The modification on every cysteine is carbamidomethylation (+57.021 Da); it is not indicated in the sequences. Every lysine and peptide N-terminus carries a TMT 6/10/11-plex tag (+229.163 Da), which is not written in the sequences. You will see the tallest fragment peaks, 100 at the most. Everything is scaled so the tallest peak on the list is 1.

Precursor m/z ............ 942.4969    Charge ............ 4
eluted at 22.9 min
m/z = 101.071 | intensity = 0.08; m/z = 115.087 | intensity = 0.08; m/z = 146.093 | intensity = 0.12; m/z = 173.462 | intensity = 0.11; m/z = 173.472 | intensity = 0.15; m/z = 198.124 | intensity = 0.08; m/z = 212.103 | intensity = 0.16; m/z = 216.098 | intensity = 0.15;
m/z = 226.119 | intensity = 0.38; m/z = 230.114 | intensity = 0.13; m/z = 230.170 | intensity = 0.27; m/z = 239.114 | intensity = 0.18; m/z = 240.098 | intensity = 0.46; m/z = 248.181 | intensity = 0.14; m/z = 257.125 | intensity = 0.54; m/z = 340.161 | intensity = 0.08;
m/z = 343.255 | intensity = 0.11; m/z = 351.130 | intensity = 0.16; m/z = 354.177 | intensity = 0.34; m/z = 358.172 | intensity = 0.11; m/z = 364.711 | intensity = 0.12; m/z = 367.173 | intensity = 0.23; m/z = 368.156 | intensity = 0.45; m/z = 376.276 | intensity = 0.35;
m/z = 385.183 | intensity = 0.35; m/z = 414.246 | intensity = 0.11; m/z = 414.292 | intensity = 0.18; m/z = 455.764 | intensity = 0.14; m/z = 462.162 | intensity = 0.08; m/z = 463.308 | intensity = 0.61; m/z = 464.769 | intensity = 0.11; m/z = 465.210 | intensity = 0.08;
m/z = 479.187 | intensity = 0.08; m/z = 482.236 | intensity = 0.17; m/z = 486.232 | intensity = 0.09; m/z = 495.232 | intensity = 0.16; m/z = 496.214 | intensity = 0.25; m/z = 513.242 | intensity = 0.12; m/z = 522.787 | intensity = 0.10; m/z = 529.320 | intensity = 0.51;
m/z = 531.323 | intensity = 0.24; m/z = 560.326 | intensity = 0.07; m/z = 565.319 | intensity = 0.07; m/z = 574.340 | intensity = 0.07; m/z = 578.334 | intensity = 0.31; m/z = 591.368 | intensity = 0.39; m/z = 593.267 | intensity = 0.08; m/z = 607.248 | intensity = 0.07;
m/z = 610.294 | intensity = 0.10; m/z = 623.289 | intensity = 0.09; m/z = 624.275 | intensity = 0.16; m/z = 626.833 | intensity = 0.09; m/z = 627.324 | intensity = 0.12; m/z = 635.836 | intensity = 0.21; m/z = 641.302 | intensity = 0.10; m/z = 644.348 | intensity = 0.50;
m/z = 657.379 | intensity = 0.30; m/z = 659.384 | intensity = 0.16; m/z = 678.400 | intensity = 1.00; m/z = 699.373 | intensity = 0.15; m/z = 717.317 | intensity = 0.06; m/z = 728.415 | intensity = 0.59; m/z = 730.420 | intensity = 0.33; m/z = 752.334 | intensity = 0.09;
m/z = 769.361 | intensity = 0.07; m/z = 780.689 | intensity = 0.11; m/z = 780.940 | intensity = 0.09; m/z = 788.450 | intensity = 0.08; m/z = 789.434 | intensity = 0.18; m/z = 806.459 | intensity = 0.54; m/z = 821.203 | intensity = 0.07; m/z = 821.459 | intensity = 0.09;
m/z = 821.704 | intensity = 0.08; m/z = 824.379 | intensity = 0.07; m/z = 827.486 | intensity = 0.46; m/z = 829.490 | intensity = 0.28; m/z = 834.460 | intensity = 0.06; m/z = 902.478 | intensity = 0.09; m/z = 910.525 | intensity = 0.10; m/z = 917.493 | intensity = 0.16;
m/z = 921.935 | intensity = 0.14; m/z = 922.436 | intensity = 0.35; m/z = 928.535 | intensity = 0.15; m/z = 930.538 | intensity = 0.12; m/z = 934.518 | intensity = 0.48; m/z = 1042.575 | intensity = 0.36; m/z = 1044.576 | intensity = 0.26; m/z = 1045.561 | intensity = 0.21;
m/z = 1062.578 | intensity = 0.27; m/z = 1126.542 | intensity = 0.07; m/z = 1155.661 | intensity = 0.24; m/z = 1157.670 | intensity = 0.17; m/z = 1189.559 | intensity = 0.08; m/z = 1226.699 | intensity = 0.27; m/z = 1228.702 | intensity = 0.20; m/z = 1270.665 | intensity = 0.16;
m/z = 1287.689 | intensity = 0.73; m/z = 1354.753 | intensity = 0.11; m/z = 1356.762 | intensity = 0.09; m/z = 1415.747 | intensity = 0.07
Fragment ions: 376.276 (y1), 463.308 (y2), 591.368 (y3), 678.400 (y4), 806.459 (y5), 934.518 (y6), 1062.578 (y7), 1287.689 (y9), 644.348 (y9^2), 1415.747 (y10), 343.255 (b1), 414.292 (b2), 529.320 (b3), 657.379 (b4), 728.415 (b5), 827.486 (b6), 928.535 (b7), 1042.575 (b8), 1155.661 (b9), 1226.699 (b10), 1354.753 (b11), 574.340 (y3-NH3), 788.450 (y5-H2O), 789.434 (y5-NH3), 917.493 (y6-NH3), 522.787 (y7-H2O^2), 1270.665 (y9-NH3), 635.836 (y9-NH3^2), 699.373 (y10-H2O^2), 910.525 (b7-H2O), 198.124 (QP-CO internal), 212.103 (QT-H2O internal), 216.098 (TN internal), 226.119 (QP internal), 230.114 (QT internal), 257.125 (QQ internal), 340.161 (QTQ-H2O internal), 354.177 (QQP internal), 358.172 (QTQ internal), 385.183 (QQQ internal), 482.236 (QQQP internal), 486.232 (QTQQ internal), 513.242 (QQQQ internal), 610.294 (PQQQQ internal), 101.071 (Imm-Q), 230.170 (cleaved tag)
Assignment: LAN[Deamidated]QAVTNLAQTQQQQQQQQPQQQQSQSK
Est. probability: 0.98
Molecular formula: C150[13C]8H262N48[15N]2O56
Monoisotopic mass: 3765.9400 Da
Intensity explained: 61%
Protein match: Uncharacterized protein (CTHT_0035080, G0S6P1)
Protein positions: 7-35
Measured neutral mass: 3765.958 Da

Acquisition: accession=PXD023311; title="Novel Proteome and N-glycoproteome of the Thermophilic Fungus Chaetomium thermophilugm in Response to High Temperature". The analysed material came from Thermochaetoides thermophila. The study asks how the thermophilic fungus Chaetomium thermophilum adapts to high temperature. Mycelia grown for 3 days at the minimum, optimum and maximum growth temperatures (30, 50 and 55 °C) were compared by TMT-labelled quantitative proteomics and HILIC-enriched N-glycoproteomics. Sample conditions: strain: CGMCC 3.17990; material: mycelium; medium: CCM medium; time: 3 days growth; temperature: 30, 50 and 55 °C mixed in one TMT set; fraction: 4. Digestion enzyme: trypsin. The instrument was Q Exactive Plus, and the fragmentation method was HCD.